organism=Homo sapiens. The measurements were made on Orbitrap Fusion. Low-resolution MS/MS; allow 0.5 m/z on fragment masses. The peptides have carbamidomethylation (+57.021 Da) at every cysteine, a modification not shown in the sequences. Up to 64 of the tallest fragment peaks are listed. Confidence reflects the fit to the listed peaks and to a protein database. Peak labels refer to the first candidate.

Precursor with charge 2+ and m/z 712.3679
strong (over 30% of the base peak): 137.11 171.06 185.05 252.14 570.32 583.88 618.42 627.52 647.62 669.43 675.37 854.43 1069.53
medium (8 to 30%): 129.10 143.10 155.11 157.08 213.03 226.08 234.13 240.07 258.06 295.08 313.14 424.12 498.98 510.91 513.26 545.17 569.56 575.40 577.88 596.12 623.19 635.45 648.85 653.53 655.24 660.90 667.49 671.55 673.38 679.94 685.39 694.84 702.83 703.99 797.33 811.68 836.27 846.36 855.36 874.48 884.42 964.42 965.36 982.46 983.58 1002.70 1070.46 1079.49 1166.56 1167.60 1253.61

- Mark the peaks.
  137.11 (y1-H2O), 143.10 (a2), 155.11 (y1), 171.06 (b2), 234.13 (y2-H2O), 240.07 (b3-H2O), 252.14 (y2), 258.06 (b3), 424.12 (b5-H2O), 513.26 (y5), 570.32 (y6 or b6), 583.88 (y12++), 618.42 (y13-H2O++), 627.52 (y13++), 669.43 (y7), 797.33 (y8), 854.43 (y9), 855.36 (y9 M+1), 982.46 (y10), 1069.53 (y11), 1070.46 (y11 M+1), 1166.56 (y12), 1167.60 (y12 M+1), 1253.61 (y13)

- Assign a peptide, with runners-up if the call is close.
  VASPSQGQVGSSSPK[Label:13C(6)15N(2)]
Confidence: 0.99

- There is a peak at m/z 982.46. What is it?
  The peak at m/z 982.46 comes from y10, that is, the last 10 residues (QGQVGSSSPK), charge 1+.